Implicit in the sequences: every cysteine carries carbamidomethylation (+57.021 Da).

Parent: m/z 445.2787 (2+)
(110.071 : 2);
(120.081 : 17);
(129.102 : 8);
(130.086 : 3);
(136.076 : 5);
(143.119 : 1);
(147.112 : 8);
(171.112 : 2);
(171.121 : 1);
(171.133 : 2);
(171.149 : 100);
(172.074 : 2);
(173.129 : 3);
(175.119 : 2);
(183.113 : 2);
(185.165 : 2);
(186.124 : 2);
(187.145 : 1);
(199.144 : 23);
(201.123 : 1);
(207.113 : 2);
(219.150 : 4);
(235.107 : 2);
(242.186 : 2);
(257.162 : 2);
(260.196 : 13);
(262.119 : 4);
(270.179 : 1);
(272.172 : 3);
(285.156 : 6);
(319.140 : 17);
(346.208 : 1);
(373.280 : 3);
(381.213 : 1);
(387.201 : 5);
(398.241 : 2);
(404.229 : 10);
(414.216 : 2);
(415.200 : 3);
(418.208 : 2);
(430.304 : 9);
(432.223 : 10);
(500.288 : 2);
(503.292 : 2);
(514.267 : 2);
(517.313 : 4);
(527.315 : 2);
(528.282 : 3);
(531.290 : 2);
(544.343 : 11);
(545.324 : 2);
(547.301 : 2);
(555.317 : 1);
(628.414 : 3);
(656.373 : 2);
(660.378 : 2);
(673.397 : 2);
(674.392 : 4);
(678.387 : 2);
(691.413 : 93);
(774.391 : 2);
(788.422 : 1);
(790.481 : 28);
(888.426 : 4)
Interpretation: VVFNGLLK (confidence 0.99)
Calculated mass: 888.5433 Da; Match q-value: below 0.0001; Precursor neutral mass: 888.543 Da; Order not fixed by the main ion series: none
Ions assigned:
- y1, 147.11
- y2, 260.20
- y3, 373.28
- y4, 430.30
- y5, 544.34
- y6, 691.41
- y7, 790.48
- b2, 199.14
- b3, 346.21
- y1-H2O, 129.10
- y1-NH3, 130.09
- y2-H2O, 242.19
- y5-NH3, 527.32
- y6-NH3, 674.39
- a2, 171.15
- int GL-CO, 143.12
- int GL, 171.11
- int FN, 262.12
- int NGL, 285.16
- int FNG, 319.14
- int NGLL, 398.24
- int VFNG, 418.21
- int FNGL, 432.22
- immonium F, 120.08

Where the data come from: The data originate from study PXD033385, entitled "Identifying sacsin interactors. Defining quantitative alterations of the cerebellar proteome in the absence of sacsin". The study's record names Homo sapiens and Mus musculus. Enzymatic digestion was performed using trypsin. Fragmented using HCD.